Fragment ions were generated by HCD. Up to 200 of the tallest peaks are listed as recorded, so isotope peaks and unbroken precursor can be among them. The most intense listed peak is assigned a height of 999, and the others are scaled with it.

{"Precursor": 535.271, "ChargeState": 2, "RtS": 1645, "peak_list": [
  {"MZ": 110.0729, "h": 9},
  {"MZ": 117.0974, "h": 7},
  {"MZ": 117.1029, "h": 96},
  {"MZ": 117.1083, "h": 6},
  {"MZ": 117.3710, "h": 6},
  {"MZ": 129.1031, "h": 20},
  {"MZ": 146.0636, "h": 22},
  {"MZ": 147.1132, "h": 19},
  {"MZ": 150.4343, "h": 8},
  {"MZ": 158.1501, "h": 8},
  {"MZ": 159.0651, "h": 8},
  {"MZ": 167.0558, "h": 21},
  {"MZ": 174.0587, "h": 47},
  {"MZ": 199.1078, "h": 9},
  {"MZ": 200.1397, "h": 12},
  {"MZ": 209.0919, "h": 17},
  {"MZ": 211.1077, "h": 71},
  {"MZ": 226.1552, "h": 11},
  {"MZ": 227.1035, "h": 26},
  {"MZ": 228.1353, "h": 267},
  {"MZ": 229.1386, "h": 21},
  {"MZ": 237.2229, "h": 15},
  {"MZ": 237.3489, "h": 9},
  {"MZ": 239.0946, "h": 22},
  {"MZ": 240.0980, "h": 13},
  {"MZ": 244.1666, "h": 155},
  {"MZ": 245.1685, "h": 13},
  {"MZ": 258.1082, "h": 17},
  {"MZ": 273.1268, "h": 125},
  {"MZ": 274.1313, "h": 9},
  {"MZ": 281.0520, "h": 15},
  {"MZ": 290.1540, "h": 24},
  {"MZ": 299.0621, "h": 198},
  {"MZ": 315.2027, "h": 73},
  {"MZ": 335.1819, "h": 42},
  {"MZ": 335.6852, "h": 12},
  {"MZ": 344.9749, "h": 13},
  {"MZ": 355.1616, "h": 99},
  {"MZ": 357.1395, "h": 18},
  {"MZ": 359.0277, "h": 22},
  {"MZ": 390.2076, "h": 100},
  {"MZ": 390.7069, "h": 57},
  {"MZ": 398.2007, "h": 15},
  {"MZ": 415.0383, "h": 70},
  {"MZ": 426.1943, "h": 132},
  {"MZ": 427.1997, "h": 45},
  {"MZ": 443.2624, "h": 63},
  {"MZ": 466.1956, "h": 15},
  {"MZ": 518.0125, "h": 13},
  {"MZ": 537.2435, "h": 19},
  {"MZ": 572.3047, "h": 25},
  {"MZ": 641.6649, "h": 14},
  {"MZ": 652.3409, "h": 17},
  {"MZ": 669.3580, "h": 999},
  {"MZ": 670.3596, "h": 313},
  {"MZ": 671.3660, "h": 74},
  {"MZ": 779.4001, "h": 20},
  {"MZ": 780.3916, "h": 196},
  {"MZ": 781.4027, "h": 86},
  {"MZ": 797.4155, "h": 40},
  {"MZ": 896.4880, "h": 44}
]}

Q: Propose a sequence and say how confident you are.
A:
1) [Acetyl]-MVQPEQAPK	confident, 99%

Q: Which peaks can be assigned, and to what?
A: 147.1132 -> y1, 244.1666 -> y2, 315.2027 -> y3, 443.2624 -> y4, 572.3047 -> y5, 669.3580 -> y6, 335.1819 -> y6^2+, 797.4155 -> y7, 896.4880 -> y8, 174.0587 -> b1, 273.1268 -> b2, 129.1031 -> y1-18, 226.1552 -> y2-18, 779.4001 -> y7-18, 780.3916 -> y7-17, 390.2076 -> y7-18^2+, 146.0636 -> a1, 199.1078 -> PE-28 internal, 200.1397 -> VQ-28 internal, 209.0919 -> PE-18 internal, 227.1035 -> PE internal, 228.1353 -> VQ internal, 240.0980 -> EQ-18 internal, 258.1082 -> EQ internal, 355.1616 -> QPE internal, 229.1386 -> VQ internal isotope, 245.1685 -> y2 isotope, 274.1313 -> b2 isotope, 335.6852 -> y6^2+ isotope, 390.7069 -> y7-18^2+ isotope, 670.3596 -> y6 isotope, 671.3660 -> y6 2nd isotope

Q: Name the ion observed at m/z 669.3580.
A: m/z 669.3580 is due to y6, that is, the last 6 residues (PEQAPK), charge 1+.

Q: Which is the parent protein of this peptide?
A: Receptor-type tyrosine-protein phosphatase R (PTPRR, Q15256), residues 289 to 297.

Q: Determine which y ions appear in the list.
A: y1, y2, y3, y4, y5, y6, y7 and y8.

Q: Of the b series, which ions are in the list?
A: b1 and b2.